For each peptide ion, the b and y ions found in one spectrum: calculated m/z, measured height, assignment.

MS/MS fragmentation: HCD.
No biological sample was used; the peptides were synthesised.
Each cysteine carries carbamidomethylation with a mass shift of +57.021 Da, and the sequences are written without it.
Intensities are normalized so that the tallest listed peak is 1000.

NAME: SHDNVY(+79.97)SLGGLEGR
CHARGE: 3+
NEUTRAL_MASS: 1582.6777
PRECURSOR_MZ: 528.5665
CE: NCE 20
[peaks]
175.119 / 20 <y1>
232.140 / 30 <y2>
237.637 / 30 <y4 2+>
294.659 / 50 <y6 2+>
351.201 / 50 <y7 2+>
361.183 / 110 <y3>
394.717 / 50 <y8 2+>
398.637 / 90 <b6 2+>
442.153 / 100 <b7 2+>
474.267 / 20 <y4>
498.695 / 20 <b8 2+>
527.206 / 90 <b9 2+>
531.289 / 270 <y5>
553.237 / 90 <b5>
555.716 / 30 <b10 2+>
588.310 / 1000 <y6>
701.394 / 50 <y7>
788.426 / 80 <y8>
796.266 / 110 <b6>
883.298 / 350 <b7>
996.382 / 60 <b8>
1110.425 / 50 <b10>

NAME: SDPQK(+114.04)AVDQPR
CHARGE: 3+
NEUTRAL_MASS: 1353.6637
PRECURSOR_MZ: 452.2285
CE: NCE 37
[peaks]
136.589 / 10 <y2 2+>
175.119 / 280 <y1>
203.066 / 360 <b2>
272.172 / 450 <y2>
300.119 / 20 <b3>
400.230 / 1000 <y3>
428.178 / 50 <b4>
515.257 / 1000 <y4>
528.283 / 40 <y8 2+>
576.810 / 130 <y9 2+>
614.326 / 560 <y5>
670.315 / 20 <b5>
685.363 / 690 <y6>
741.353 / 50 <b6>
927.501 / 350 <y7>
1055.559 / 100 <y8>

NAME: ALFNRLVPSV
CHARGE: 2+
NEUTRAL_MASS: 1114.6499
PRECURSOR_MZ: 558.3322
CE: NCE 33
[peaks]
118.086 / 40 <y1>
185.128 / 90 <b2>
205.118 / 170 <y2>
301.674 / 20 <b5 2+>
302.171 / 1000 <y3>
358.216 / 20 <b6 2+>
392.737 / 10 <y7 2+>
401.239 / 20 <y4>
602.341 / 200 <b5>
670.425 / 20 <y6>
715.425 / 330 <b6>
784.468 / 70 <y7>
814.493 / 930 <b7>
931.536 / 220 <y8>
998.578 / 40 <b9>

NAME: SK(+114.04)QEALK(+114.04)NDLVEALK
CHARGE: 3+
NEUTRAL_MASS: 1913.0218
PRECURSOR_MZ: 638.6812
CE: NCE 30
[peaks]
147.113 / 310 <y1>
260.197 / 200 <y2>
329.661 / 30 <b5 2+>
330.177 / 270 <b2>
331.234 / 250 <y3>
458.236 / 190 <b3>
460.277 / 350 <y4>
507.272 / 140 <b7 2+>
559.345 / 480 <y5>
564.294 / 100 <b8 2+>
572.322 / 570 <y9 2+>
587.278 / 160 <b4>
621.807 / 90 <b9 2+>
628.864 / 260 <y10 2+>
658.315 / 350 <b5>
664.383 / 140 <y11 2+>
672.429 / 440 <y6>
678.349 / 40 <b10 2+>
727.884 / 70 <b11 2+>
728.904 / 70 <y12 2+>
771.400 / 480 <b6>
787.456 / 500 <y7>
792.405 / 20 <b12 2+>
792.933 / 140 <y13 2+>
827.923 / 50 <b13 2+>
884.465 / 80 <b14 2+>
901.499 / 1000 <y8>
914.002 / 20 <y14 2+>
1013.537 / 60 <b7>
1127.580 / 30 <b8>
1143.637 / 120 <y9>
1256.721 / 30 <y10>

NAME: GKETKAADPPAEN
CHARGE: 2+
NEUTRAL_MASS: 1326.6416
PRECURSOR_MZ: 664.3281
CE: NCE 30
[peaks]
133.061 / 120 <y1>
186.124 / 150 <b2>
262.103 / 90 <y2>
315.166 / 90 <b3>
416.214 / 40 <b4>
430.193 / 120 <y4>
449.735 / 70 <b9 2+>
498.261 / 150 <b10 2+>
527.246 / 1000 <y5>
533.780 / 210 <b11 2+>
598.301 / 300 <b12 2+>
615.346 / 90 <b6>
686.383 / 80 <b7>
801.410 / 940 <b8>
898.463 / 90 <b9>
1013.490 / 40 <y10>
1066.553 / 160 <b11>
1142.532 / 70 <y11>
1195.595 / 80 <b12>

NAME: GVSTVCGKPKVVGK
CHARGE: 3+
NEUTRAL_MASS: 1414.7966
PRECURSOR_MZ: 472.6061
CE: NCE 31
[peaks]
147.113 / 50 <y1>
157.097 / 250 <b2>
204.134 / 130 <y2>
244.129 / 30 <b3>
303.203 / 80 <y3>
314.213 / 20 <y6 2+>
402.271 / 30 <y4>
406.771 / 20 <y8 2+>
486.787 / 250 <y9 2+>
536.321 / 240 <y10 2+>
586.845 / 150 <y11 2+>
627.419 / 140 <y6>
630.361 / 1000 <y12 2+>
635.353 / 10 <b13 2+>
755.514 / 10 <y7>
812.535 / 80 <y8>
972.566 / 80 <y9>
1071.634 / 20 <y10>

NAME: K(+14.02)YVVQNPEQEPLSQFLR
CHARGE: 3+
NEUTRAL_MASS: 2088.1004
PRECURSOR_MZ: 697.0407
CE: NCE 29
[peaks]
175.119 / 50 <y1>
288.203 / 30 <y2>
306.181 / 20 <b2>
316.692 / 30 <b5 2+>
373.713 / 80 <b6 2+>
405.250 / 90 <b3>
422.240 / 60 <b7 2+>
430.753 / 390 <y7 2+>
435.271 / 50 <y3>
486.761 / 80 <b8 2+>
495.274 / 30 <y8 2+>
504.318 / 130 <b4>
550.790 / 70 <b9 2+>
559.304 / 10 <y9 2+>
563.330 / 50 <y4>
615.312 / 130 <b10 2+>
632.377 / 190 <b5>
650.362 / 220 <y5>
663.838 / 80 <b11 2+>
672.351 / 110 <y11 2+>
746.420 / 630 <b6>
763.446 / 90 <y6>
843.472 / 30 <b7>
860.499 / 1000 <y7>
972.515 / 210 <b8>
989.541 / 240 <y8>
1100.573 / 110 <b9>
1117.600 / 270 <y9>
1229.616 / 140 <b10>
1246.643 / 20 <y10>
1343.695 / 20 <y11>